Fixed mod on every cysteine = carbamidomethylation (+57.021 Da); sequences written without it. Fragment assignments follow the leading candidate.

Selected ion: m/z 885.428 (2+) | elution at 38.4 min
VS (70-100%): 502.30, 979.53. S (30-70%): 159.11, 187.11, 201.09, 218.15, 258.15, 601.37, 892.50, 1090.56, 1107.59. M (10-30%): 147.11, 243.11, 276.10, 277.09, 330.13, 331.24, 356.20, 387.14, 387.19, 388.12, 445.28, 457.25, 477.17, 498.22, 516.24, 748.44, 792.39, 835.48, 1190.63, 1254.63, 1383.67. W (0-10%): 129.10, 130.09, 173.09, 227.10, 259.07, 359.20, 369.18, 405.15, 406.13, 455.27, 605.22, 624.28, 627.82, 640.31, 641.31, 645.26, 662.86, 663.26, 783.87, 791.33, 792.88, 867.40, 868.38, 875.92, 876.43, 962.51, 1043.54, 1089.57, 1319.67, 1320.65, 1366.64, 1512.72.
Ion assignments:
129.10  y1-H2O
130.09  y1-NH3
147.11  y1
159.11  a2
173.09  int. AE-CO
187.11  b2
201.09  int. AE
218.15  y2
258.15  b3
276.10  int. M[+15.9949]Q
277.09  int. EM[+15.9949]
330.13  int. AEE
331.24  y3
356.20  int. GNLA
359.20  a4
369.18  b4-H2O
387.14  int. EM[+15.9949]Q-H2O
387.19  b4
388.12  int. EEM[+15.9949]-H2O
405.15  int. EM[+15.9949]Q
406.13  int. EEM[+15.9949]
445.28  y4
477.17  int. AEEM[+15.9949]
498.22  b5-H2O
502.30  y5
516.24  b5
601.37  y6
627.82  y12^2+
645.26  b6-H2O
748.44  y7
783.87  y15-NH3^2+
791.33  b7
835.48  y8
892.50  y9
962.51  y10-NH3
979.53  y10
1089.57  y11-H2O
1090.56  y11-NH3
1107.59  y11
1190.63  y12-CH4SO
1254.63  y12
1319.67  y13-CH4SO
1366.64  y13-NH3
1383.67  y13
1512.72  y14
Possible identities: {"SVAEEM[+15.9949]QSGSFVGNLAK": "99%"}
Chemical formula: C74H120N20O28S
Explained intensity: 86%
Bond coverage: 15 of 16
Species: Homo sapiens
Measured neutral mass: 1768.841 Da

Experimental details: The sample was taken from Homo sapiens. The fragments were produced by HCD.